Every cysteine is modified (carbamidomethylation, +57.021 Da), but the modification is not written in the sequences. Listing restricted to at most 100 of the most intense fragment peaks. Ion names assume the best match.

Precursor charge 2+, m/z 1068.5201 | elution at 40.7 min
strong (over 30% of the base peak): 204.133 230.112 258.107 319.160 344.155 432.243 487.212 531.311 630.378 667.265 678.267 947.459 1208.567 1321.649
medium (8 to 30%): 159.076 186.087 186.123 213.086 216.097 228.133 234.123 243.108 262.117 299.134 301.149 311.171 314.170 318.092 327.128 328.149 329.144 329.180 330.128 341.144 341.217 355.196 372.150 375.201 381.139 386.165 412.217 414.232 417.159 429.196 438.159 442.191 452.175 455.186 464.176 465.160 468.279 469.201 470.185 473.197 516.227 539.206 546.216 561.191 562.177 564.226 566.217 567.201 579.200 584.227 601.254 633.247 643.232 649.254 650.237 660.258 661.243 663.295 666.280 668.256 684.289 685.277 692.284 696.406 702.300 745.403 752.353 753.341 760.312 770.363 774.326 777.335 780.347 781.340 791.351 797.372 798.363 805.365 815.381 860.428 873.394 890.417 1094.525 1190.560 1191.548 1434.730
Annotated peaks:
| m/z | ion |
|---|---|
| 204.133 | y2 |
| 319.160 | y3 |
| 432.243 | y4 |
| 531.311 | y5 |
| 630.378 | y6 |
| 745.403 | y7 |
| 860.428 | y8 |
| 947.459 | y9 |
| 1094.525 | y10 |
| 1208.567 | y11 |
| 1321.649 | y12 |
| 1434.730 | y13 |
| 159.076 | b2 |
| 230.112 | b3 |
| 344.155 | b4 |
| 487.212 | b5 |
| 601.254 | b6 |
| 702.300 | b7 |
| 815.381 | b8 |
| 186.123 | y2-H2O |
| 301.149 | y3-H2O |
| 414.232 | y4-H2O |
| 1190.560 | y11-H2O |
| 1191.548 | y11-NH3 |
| 327.128 | b4-NH3 |
| 469.201 | b5-H2O |
| 470.185 | b5-NH3 |
| 584.227 | b6-NH3 |
| 684.289 | b7-H2O |
| 685.277 | b7-NH3 |
| 797.372 | b8-H2O |
| 798.363 | b8-NH3 |
| 186.087 | int(AN) |
| 216.097 | int(NT) |
| 228.133 | int(IN) |
| 234.123 | int(NF-CO) |
| 243.108 | int(GAN) |
| 258.107 | int(NE(+14.02)) |
| 262.117 | int(NF) |
| 311.171 | int(NTI-H2O) |
| 314.170 | int(DVV) |
| 318.092 | int(SDD) |
| 329.144 | int(ANE(+14.02)) |
| 329.180 | int(NTI) |
| 330.128 | int(DDV) |
| 341.217 | int(IIN) |
| 372.150 | int(NE(+14.02)N) |
| 375.201 | int(INF) |
| 386.165 | int(GANE(+14.02)) |
| 417.159 | int(SDDV) |
| 429.196 | int(DDVV) |
| 464.176 | int(NFSD) |
| 465.160 | int(FSDD) |
| 473.197 | int(NE(+14.02)NT) |
Proposed sequence: TGANE(+14.02)NTIINFSDDVVIDGK, probable
Modified residues: methylation on E5 | Elemental formula: C91H146N24O35 | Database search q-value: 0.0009 | Measured neutral mass: 2135.026 Da | Residues whose order the peaks leave open: T1-G2, G19-K20

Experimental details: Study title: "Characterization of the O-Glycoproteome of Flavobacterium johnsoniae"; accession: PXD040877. The biological source of the sample is Flavobacterium johnsoniae UW101. Proteins were digested with trypsin. What were the spectra measured on? Orbitrap Fusion Lumos.